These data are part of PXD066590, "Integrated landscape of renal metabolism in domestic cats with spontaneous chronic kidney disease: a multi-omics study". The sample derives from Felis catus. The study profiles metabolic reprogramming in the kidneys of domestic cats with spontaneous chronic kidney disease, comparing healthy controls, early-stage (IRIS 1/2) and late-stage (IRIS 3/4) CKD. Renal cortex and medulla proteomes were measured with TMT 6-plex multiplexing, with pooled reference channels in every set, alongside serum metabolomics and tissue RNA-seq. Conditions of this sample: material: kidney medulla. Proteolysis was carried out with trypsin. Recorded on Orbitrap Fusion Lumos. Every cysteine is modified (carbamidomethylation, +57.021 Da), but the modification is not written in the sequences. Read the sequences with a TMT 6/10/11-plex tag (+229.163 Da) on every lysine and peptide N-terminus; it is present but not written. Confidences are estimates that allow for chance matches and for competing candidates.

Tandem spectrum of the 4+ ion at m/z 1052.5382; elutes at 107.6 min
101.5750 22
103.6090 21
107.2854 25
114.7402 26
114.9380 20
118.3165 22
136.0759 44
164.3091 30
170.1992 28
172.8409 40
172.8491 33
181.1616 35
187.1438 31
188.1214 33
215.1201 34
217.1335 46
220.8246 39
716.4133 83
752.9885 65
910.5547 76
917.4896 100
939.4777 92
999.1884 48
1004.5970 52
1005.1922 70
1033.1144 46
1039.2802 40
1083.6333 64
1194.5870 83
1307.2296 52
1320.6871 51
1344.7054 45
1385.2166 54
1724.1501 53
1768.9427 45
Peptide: SAQSLSNYNPFEDEDDTGSTVSEKEDVKAK
Estimated probability: 0.90
PTMs: only the fixed ones | Theoretical neutral mass: 4206.1263 Da | Share of listed intensity explained: 48% | Backbone bonds with an ion: 10 of 29 | Source protein: Protein kinase C and casein kinase substrate in neurons 2 (PACSIN2, A0ABI7Y6R8) | Residues the ladder does not order: S1-L5, S6-N7, Y8-N9, P10-F11, D13-D16, S19-T20, V21-E23, K24-K30
Fragment ions:
101.5750 22 n/a
103.6090 21 n/a
107.2854 25 n/a
114.7402 26 n/a
114.9380 20 n/a
118.3165 22 n/a
136.0759 44 imm. Y
164.3091 30 n/a
170.1992 28 n/a
172.8409 40 n/a
172.8491 33 n/a
181.1616 35 n/a
187.1438 31 n/a
188.1214 33 n/a
215.1201 34 n/a
217.1335 46 n/a
220.8246 39 n/a
716.4133 83 b_5
752.9885 65 y_7(2+)
910.5547 76 y_10(2+)
917.4896 100 b_7
939.4777 92 n/a
999.1884 48 n/a
1004.5970 52 y_12(2+)
1005.1922 70 y_21(3+)
1033.1144 46 y_13(2+)
1039.2802 40 n/a
1083.6333 64 y_14(2+)
1194.5870 83 b_9
1307.2296 52 n/a
1320.6871 51 y_18(2+)
1344.7054 45 n/a
1385.2166 54 y_19(2+)
1724.1501 53 n/a
1768.9427 45 n/a